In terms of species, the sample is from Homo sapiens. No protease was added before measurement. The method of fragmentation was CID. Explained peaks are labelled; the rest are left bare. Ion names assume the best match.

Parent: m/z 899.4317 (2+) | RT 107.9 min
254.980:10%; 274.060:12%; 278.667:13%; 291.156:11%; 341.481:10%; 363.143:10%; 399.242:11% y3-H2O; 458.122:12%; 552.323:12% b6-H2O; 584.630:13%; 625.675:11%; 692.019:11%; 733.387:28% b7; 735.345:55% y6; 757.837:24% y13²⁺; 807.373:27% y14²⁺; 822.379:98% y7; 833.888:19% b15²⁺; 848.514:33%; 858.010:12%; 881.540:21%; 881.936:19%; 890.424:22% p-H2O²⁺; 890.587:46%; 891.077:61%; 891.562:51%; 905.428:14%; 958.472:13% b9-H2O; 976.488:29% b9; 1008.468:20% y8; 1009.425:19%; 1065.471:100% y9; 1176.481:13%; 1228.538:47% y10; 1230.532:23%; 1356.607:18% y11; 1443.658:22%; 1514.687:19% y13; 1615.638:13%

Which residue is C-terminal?
Leucine or isoleucine, symbol L/I.

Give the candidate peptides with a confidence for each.
ALVASQYGWSGNM(ox)ERI
Estimated probability: 99%

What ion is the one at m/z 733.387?
The peak at m/z 733.387 comes from b7, that is, the first 7 residues (ALVASQY), charge 1+.